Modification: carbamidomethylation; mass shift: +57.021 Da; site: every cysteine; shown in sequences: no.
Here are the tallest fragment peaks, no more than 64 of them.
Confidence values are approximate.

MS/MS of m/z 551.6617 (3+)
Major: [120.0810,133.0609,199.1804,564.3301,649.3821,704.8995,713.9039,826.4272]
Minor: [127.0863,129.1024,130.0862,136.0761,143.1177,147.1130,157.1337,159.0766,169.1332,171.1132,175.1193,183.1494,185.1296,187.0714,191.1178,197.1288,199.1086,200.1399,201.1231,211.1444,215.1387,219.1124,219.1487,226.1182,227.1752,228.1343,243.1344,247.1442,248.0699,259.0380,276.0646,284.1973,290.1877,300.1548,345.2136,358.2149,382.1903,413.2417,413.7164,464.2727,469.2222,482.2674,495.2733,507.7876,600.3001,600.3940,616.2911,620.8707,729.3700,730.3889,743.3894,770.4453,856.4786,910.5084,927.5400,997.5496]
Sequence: LIEGLLSPTEGIVRR
P(correct): 0.99
Not ruled out: none
Formula: C73H129N21O22
Calculated monoisotopic mass: 1651.9621 Da
Share of listed intensity explained: 60%
From protein: ATP-binding cassette sub-family F member 2 (NEMVEDRAFT_v1g244883, A7SFE5)
Species: Nematostella vectensis
Fragment ions:
143.1177  internal GL-CO
159.0766  internal EG-CO
171.1132  internal GL
175.1193  y1
187.0714  internal EG
199.1086  internal PT
199.1804  a2
201.1231  internal LS
215.1387  internal IE-CO
227.1752  b2
243.1344  internal IE
284.1973  internal GLL
300.1548  internal IEG
413.2417  b4
464.2727  y8^2+
507.7876  y9^2+
564.3301  y10^2+
600.3940  y5
620.8707  y11^2+
649.3821  y12^2+
704.8995  y13-H2O^2+
713.9039  y13^2+
770.4453  y14^2+
910.5084  y8-NH3
927.5400  y8
997.5496  y9-NH3

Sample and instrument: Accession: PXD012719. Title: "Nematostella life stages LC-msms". Organism(s): Nematostella vectensis. The digest was prepared with trypsin. Spectra from Q Exactive, fragmentation method HCD.